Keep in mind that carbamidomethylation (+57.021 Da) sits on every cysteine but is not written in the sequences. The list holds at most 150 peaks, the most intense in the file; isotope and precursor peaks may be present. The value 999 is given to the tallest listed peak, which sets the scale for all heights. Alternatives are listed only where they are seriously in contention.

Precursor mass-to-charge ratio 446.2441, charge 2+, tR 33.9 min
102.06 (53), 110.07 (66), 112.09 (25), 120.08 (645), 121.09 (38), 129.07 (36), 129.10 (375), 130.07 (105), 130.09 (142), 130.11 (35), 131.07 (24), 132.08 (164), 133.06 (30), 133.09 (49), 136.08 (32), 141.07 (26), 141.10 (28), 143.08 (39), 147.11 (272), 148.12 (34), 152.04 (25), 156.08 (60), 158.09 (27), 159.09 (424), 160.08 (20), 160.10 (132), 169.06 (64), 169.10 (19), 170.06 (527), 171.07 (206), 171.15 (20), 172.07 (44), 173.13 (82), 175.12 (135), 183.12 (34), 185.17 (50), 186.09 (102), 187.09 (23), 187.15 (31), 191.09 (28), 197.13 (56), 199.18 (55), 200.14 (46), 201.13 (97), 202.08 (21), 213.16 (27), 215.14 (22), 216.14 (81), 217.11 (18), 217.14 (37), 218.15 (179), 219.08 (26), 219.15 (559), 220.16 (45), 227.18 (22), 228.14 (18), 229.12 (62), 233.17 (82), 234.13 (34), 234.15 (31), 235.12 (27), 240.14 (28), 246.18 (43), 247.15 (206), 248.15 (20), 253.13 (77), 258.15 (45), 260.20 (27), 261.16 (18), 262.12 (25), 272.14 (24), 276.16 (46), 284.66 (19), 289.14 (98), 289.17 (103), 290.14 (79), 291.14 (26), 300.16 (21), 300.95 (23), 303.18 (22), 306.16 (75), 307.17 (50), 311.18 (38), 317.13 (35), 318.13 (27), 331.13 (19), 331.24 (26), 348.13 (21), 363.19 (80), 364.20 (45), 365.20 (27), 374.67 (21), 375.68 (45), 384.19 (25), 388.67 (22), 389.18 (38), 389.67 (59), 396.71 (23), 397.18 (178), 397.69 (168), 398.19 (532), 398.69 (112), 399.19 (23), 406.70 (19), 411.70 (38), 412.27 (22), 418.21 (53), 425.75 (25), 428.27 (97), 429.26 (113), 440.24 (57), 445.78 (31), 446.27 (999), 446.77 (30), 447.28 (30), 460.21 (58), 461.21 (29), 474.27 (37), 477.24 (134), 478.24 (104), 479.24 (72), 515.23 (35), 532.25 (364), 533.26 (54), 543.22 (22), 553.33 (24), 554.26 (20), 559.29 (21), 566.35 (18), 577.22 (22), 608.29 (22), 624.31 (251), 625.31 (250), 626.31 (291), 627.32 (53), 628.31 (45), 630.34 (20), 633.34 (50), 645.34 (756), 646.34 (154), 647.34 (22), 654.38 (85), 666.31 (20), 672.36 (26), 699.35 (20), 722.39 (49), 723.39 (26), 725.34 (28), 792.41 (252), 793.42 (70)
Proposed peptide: VFLNENR
Confidence: 0.99
Modified residues: none
Monoisotopic mass: 890.4610 Da
Precursor error: +14.2 ppm
Matched intensity: 28%
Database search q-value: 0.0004
Measured neutral mass: 890.474 Da
Annotation:
  102.06 immonium E
  112.09 immonium R-NH3
  120.08 immonium F
  121.09 immonium F iso1
  158.09 y1-NH3+
  175.12 y1+
  219.15 a2+
  220.16 a2+ iso1
  247.15 b2+
  248.15 b2+ iso1
  272.14 y2-NH3+
  289.17 y2+
  396.71 y6++
  418.21 y3+
  515.23 y4-NH3+
  532.25 y4+
  533.26 y4+ iso1
  628.31 y5-NH3+
  645.34 y5+
  646.34 y5+ iso1
  647.34 y5+ iso2
  699.35 b6-H2O+
  792.41 y6+
  793.42 y6+ iso1

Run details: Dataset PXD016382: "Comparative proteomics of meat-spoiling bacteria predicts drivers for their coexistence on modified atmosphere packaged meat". Sample details: material: bacterial cells; medium: meat simulation medium; time: exponential growth phase. Cleavage enzyme: trypsin. The instrument in this experiment was Q Exactive HF-X; ions were fragmented by HCD.